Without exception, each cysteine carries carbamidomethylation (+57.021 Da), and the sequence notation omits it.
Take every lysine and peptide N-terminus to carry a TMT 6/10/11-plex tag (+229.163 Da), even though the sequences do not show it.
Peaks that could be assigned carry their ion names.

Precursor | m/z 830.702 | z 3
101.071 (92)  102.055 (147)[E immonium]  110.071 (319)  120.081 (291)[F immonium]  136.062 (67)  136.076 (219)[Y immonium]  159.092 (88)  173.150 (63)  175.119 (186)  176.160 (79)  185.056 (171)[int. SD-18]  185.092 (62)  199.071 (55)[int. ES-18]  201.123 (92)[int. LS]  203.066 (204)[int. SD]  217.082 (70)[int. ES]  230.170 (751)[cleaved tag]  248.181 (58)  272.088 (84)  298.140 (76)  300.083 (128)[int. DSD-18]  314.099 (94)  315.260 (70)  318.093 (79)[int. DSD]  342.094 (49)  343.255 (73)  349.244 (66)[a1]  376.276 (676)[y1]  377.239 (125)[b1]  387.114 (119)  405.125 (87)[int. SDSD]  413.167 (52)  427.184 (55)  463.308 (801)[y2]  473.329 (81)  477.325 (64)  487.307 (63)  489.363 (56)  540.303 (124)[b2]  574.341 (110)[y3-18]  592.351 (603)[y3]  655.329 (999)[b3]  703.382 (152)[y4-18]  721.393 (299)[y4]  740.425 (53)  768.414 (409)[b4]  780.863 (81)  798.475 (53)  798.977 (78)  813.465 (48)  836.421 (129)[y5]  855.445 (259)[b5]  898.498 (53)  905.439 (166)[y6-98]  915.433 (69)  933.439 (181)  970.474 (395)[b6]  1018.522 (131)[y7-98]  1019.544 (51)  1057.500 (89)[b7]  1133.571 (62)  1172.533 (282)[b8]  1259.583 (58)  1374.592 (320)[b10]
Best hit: FYDLSDSDSDLS[+79.9663]DEESK (almost certain)
PTMs: phosphorylation on S12
Elemental formula: C97[13C]8H159N20[15N]2O45P
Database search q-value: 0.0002
Species: Rattus norvegicus
Neutral mass: 2489.084 Da
Residues the ladder does not order: S9-D10, L11-S12

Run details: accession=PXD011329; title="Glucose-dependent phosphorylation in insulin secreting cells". The specimen is from Rattus norvegicus. The study asks how glucose stimulation changes protein phosphorylation and kinase activity over time in insulin-secreting rat beta-cells. INS-1E cells were exposed to high glucose (16.7 mM) or kept at low glucose (2.5 mM) for 5, 30 and 60 min. Samples were TMT10plex-multiplexed, so each run holds several conditions, and both phospho-enriched and non-enriched fractions were analysed. Conditions of this sample: strain: INS-1E; material: cell lysate; medium: Krebs-Ringer bicarbonate HEPES buffer; extract: TiO2 phosphopeptide-enriched; multiplexed conditions: high glucose 16.7 mM and low glucose 2.5 mM at 5, 30 and 60 min. Peptides were produced with trypsin as the protease. Run on LTQ Orbitrap Elite.